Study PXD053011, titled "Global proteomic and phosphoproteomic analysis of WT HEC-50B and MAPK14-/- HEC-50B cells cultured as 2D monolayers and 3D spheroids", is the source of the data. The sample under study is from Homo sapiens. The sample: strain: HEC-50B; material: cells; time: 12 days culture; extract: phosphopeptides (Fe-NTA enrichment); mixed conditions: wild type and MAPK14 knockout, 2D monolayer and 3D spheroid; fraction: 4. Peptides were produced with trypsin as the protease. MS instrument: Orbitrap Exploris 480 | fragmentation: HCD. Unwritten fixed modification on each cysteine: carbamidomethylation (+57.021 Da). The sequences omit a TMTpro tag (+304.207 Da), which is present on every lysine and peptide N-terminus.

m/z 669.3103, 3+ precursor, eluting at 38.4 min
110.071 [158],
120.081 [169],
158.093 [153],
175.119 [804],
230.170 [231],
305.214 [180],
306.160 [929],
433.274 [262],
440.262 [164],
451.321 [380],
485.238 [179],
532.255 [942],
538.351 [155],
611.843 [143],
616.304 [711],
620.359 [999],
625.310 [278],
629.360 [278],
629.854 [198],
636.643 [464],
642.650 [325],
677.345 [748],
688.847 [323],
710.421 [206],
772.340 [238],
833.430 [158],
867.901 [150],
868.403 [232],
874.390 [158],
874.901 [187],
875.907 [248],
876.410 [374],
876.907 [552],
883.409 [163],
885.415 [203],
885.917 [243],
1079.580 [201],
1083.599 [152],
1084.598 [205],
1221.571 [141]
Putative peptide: QEDVGFRGNS(+79.97)PEMR
ID confidence: almost certain
Mods: phosphorylation on S10; Monoisotopic mass: 2004.9049 Da; Share of listed intensity explained: 47%; Bond coverage: 6 of 13; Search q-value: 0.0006; Neutral mass: 2004.909 Da; Residues whose order the peaks leave open: E2-D3, V4-G5, F6-S10, P11-E12
Explained peaks:
175.12	y1
306.16	y2
532.26	y4
433.27	b1
677.35	b3
833.43	b5
158.09	y1-NH3
772.34	y7-H3PO4
616.30	y11-H3PO4 2+
688.85	b10-H3PO4 2+
636.64	precursor-H3PO4 3+
120.08	imm F
305.21	whole tag